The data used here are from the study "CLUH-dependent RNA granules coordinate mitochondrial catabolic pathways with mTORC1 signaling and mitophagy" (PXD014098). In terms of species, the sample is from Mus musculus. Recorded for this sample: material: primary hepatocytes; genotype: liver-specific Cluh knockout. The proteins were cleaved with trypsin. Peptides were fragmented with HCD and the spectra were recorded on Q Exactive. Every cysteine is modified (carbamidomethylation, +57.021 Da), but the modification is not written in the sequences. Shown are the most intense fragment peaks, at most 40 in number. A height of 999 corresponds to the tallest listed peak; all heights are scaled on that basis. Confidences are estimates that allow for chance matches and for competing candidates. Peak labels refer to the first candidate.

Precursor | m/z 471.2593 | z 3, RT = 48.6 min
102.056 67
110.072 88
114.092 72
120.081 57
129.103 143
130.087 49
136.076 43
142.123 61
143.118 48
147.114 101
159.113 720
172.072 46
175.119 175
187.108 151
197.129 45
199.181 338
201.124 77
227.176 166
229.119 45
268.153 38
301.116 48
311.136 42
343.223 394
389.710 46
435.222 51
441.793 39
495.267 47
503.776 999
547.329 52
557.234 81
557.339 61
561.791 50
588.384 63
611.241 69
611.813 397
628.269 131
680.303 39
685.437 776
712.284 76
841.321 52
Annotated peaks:
102.06: immonium E
129.10: y1-H2O
130.09: y1-NH3
147.11: y1
172.07: b2
301.12: b3
343.22: y6++
547.33: y10-H2O++
557.23: b5
588.38: y5
611.24: b6-NH3
628.27: b6
685.44: y6
Likeliest peptide: NGEQQAVPALRTK
Probability: 0.99
Mods: none; Formula: C59H102N20O20; Matched intensity: 33%; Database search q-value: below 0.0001; Protein match: Protein disulfide-isomerase A5 (Pdia5, Q921X9); Taxon: Mus musculus; Precursor neutral mass: 1410.756 Da